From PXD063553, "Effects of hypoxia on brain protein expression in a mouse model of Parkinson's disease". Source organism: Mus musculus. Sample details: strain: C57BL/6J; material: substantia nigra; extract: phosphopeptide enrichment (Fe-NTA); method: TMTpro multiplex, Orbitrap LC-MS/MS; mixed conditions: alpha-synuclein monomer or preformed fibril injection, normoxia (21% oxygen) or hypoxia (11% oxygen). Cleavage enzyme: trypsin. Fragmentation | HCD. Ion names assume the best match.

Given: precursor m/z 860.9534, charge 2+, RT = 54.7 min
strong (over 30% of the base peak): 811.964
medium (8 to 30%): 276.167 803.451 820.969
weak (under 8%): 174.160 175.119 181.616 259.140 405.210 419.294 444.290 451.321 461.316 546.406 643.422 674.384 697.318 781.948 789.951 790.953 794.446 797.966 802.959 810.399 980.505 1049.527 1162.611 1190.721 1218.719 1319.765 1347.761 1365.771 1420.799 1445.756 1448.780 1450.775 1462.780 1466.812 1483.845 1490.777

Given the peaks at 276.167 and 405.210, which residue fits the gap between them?
Observed 129.043, residue mass 129.043, matched to glutamate (E).

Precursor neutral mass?
Result 1719.892 Da; calc: (m/z − 1.00728) × 2.

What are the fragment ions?
* 811.964 = parent-98^2
* 276.167 = y2
* 643.422 = b3-98
* 175.119 = y1
* 980.505 = y8
* 1347.761 = b9-98
* 1162.611 = y10-98
* 461.316 = b1
* 405.210 = y3
* 1049.527 = y9-98
* 1218.719 = b8-98
* 697.318 = y5
* 546.406 = a2
* 674.384 = b9-98^2
* 259.140 = y2-17
* 810.399 = y6

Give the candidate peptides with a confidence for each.
(+304.21)-RIS(+79.97)GLIYEETR, probability 0.99

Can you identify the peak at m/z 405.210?
The ion at m/z 405.210 is y3, corresponding to the last 3 residues (ETR), charge 1+.